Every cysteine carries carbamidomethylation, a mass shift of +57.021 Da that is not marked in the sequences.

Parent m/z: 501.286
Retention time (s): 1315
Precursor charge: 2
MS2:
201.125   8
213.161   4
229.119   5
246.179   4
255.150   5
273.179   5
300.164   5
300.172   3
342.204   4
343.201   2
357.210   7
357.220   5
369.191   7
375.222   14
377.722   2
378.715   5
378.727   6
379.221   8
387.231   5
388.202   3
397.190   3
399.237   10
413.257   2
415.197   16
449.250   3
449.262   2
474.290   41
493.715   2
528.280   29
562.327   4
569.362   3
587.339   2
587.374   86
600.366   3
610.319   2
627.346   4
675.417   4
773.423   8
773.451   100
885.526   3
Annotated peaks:
201.125 a2
229.119 b2
246.179 y2
300.172 int. LW
342.204 int. LVE
357.210 y3-18
375.222 y3
378.715 y6-17^2+
387.231 y6^2+
397.190 b3-18
399.237 int. WLV
415.197 b3
474.290 y4
528.280 b4
569.362 y5-18
587.374 y5
627.346 b5
773.451 y6
Leading candidate: DLWLVEVK
Match confidence: 99%
Modified residues: none | Chemical formula: C48H76N10O13 | Theoretical neutral mass: 1000.5593 Da | Explained intensity: 80% | Bonds covered: 5 of 7 | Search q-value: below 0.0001 | Taxon: Akkermansia muciniphila

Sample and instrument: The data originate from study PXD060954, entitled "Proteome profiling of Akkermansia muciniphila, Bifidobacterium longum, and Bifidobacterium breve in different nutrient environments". The sample derives from Akkermansia muciniphila ATCC BAA-835. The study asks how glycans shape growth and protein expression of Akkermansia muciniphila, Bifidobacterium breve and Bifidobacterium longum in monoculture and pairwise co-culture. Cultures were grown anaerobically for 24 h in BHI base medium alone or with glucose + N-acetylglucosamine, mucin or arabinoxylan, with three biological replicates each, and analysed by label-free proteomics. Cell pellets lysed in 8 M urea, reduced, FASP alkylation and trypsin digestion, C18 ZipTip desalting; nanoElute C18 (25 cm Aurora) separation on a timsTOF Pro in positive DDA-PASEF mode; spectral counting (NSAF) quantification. Experimental condition: strain: ATCC BAA-835; treatment: monoculture; medium: BHI base medium; material: cell pellet; time: 24 h. The digestion used trypsin. Acquired on timsTOF Pro.